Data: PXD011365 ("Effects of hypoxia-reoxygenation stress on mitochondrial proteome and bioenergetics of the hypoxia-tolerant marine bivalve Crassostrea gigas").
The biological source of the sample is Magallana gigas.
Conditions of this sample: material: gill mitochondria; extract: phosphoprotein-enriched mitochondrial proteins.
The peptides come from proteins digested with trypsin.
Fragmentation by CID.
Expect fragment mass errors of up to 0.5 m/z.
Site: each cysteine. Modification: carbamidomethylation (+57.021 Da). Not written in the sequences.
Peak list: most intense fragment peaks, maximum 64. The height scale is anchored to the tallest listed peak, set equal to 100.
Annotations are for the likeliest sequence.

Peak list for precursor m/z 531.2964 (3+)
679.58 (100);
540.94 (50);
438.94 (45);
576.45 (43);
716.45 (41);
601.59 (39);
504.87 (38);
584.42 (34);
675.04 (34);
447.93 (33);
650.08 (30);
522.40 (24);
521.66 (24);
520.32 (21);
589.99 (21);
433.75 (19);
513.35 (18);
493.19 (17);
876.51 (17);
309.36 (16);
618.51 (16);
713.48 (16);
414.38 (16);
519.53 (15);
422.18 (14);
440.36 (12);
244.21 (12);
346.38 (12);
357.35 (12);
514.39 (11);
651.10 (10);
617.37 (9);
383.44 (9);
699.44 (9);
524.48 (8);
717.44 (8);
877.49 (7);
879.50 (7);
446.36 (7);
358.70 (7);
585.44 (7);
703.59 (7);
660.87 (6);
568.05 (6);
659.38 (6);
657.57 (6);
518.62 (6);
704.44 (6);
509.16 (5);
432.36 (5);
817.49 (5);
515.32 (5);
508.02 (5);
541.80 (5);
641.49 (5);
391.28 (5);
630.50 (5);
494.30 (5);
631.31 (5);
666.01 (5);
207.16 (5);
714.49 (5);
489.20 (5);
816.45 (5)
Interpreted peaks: 244.21 [y2], 309.36 [b5^2], 358.70 [b6^2], 414.38 [y4], 438.94 [y8^2], 440.36 [b7^2], 504.87 [b8^2], 520.32 [b4], 524.48 [b9-H2O^2], 584.42 [y6], 585.44 [y6 M+1], 589.99 [b10^2], 617.37 [b5], 618.51 [y11^2 or b11^2], 675.04 [b12^2], 699.44 [b6-NH3], 713.48 [y7], 716.45 [b6], 717.44 [b6 M+1], 876.51 [y8], 877.49 [y8 M+1], 879.50 [b7]
Candidates, best first:
1. KLDYPVYEGIGLPK (0.99)
Theoretical neutral mass: 1590.8657 Da
Explained intensity: 40%
Backbone bonds with an ion: 7 of 13
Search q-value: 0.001
Precursor neutral mass: 1590.867 Da
Peptide ends: one end was not made by the enzyme
Order not fixed by the main ion series: K1-Y4, G9-I10, G11-L12, P13-K14